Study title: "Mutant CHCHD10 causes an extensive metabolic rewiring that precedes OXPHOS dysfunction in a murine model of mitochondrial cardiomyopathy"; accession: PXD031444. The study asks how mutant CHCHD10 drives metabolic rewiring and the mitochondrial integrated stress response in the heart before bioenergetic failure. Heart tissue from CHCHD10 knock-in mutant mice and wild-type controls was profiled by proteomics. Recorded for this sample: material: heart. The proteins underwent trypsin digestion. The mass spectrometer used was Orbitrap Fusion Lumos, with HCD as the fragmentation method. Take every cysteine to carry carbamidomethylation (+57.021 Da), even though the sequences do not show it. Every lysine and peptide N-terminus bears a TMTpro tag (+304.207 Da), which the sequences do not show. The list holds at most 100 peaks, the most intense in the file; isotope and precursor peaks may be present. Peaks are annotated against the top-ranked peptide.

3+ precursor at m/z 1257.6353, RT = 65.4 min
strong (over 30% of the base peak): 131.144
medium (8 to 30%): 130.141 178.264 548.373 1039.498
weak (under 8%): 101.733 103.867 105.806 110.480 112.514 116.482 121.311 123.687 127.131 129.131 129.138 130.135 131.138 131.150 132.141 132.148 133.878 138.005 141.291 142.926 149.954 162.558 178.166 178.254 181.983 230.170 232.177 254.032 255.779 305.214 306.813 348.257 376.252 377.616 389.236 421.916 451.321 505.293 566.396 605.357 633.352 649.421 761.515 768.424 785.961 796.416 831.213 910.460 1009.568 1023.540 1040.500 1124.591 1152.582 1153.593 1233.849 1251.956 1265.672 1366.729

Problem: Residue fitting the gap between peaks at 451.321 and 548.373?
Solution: The match is proline (P): gap 97.052, residue mass 97.053.

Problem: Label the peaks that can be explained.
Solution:
  451.32 y1 +K
  548.37 y2 +P
  649.42 y3 +T
  1009.57 y6 +SCL
  785.96 y8^2 +KE
  376.25 b1 +A
  505.29 b2 +E
  633.35 b3 +Q
  796.42 b4 +Y
  910.46 b5 +N
  1039.50 b6 +E
  1152.58 b7 +I
  1265.67 b8 +L
  1366.73 b9 +T
  348.26 a1
  605.36 a3
  768.42 a4
  1124.59 a7
  1251.96 precursor-NH3^3
  305.21 whole tag
  127.13 reporter ion
  129.13 reporter ion
  129.14 reporter ion
  130.14 reporter ion
  130.14 reporter ion
  131.14 reporter ion
  131.14 reporter ion
  131.15 reporter ion
  132.14 reporter ion
  132.15 reporter ion
  1040.50 b6 isotope
  1153.59 b7 isotope

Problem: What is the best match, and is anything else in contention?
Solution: AEQYNEILTQCCAEADKESCLTPK [99%]

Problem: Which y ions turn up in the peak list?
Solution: y1, y2, y3, y6 and y8.

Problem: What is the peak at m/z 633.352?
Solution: At m/z 633.352: b3, corresponding to the first 3 residues (AEQ), charge 1+.

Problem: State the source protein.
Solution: Albumin (Alb, P07724), residues 182 to 205.

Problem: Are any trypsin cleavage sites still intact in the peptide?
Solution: Number missed: 1, directly after K17.